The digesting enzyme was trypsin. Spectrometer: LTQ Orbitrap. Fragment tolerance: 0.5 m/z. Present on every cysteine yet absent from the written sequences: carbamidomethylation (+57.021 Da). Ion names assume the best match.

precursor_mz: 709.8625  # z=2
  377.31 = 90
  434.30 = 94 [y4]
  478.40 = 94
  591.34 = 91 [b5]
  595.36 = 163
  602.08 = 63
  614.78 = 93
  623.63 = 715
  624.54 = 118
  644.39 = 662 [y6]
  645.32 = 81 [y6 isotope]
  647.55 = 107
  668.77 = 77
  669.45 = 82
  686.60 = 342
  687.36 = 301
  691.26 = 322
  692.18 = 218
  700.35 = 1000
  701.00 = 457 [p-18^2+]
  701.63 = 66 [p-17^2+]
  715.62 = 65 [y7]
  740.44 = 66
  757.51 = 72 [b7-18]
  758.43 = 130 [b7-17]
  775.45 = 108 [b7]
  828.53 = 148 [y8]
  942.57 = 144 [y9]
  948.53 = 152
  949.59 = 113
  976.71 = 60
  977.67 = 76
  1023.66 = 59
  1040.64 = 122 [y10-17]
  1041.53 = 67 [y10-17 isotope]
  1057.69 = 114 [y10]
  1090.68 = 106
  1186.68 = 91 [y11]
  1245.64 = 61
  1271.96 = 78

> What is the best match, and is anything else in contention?
MTEDNIAPITSVK (confidence 0.99)